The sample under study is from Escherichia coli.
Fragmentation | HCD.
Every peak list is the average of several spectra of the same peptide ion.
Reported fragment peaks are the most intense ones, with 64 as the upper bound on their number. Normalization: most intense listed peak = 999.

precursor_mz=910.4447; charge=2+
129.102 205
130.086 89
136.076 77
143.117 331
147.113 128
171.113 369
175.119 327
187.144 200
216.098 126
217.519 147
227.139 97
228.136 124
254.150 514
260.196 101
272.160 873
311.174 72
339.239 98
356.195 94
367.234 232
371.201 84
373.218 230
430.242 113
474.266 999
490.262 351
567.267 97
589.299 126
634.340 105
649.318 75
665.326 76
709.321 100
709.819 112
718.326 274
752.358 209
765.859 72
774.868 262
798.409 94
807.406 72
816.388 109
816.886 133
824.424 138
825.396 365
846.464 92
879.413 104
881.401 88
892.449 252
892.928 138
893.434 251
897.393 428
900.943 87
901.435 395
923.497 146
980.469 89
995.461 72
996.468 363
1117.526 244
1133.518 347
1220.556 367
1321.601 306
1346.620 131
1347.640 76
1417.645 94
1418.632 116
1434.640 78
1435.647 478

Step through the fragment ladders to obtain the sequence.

The 2+ precursor at m/z 910.4447 corresponds to a neutral mass of 1818.875 Da.

y series | from C-terminus | start H2O + H+ (19.018):
y1 175.119: +156.101 = R
y3 373.218: +198.099 = possibly P + T (order not shown)
y4 474.266: +101.048 = T
y5 589.299: +115.033 = D
y6 752.358: +163.059 = Y
y7 897.393: +145.035 = E(+15.99)
y8 996.468: +99.075 = V
y9 1133.518: +137.050 = H
y10 1220.556: +87.038 = S
y11 1321.601: +101.045 = T
y12 1435.647: +114.046 = N
From the last y ion up to MH+: 384.24 = an unread stretch

b series (read from the N-terminus; start 1.007, a proton):
b2 171.113: +170.106 = possibly A + V, or G + L/I (order not shown)
b3 272.160: +101.047 = T
b ion 824.424: +552.264 = an unread stretch
b ion 923.497: +99.073 = V
b ion 1346.620: +423.123 = an unread stretch

b 272.160 plus y 1435.647 differs from the neutral mass plus two protons by 113.08 = L/I

Putting the steps together: <gap 170.106>TLNTSHVE[Oxidation]YDT<gap 198.099>R. This is not a full sequence. L = Leu or Ile.

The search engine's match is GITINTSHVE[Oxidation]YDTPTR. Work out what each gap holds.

The gap of 170.106 is GI, calculated 170.106.
The gap of 198.099 is PT, calculated 198.100.
Peptide mass: 1818.875 Da (calculated).

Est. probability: 99%
Annotation:
136.076: Y immonium
143.117: a2
171.113: b2
175.119: y1
216.098: internal-NT
228.136: internal-IN
254.150: b3-H2O
272.160: b3
356.195: y3-NH3
367.234: b4-H2O
373.218: y3
474.266: y4
567.267: y9++
589.299: y5
709.321: y12-H2O++
709.819: y12-NH3++
718.326: y12++
752.358: y6
765.859: y13-H2O++
774.868: y13++
807.406: b8-NH3
816.388: y14-H2O++
816.886: y14-NH3++
824.424: b8
825.396: y14++
897.393: y7
901.435: precursor-H2O++
923.497: b9
996.468: y8
1133.518: y9
1220.556: y10
1321.601: y11
1346.620: b12
1347.640: b12 isotope
1417.645: y12-H2O
1418.632: y12-NH3
1435.647: y12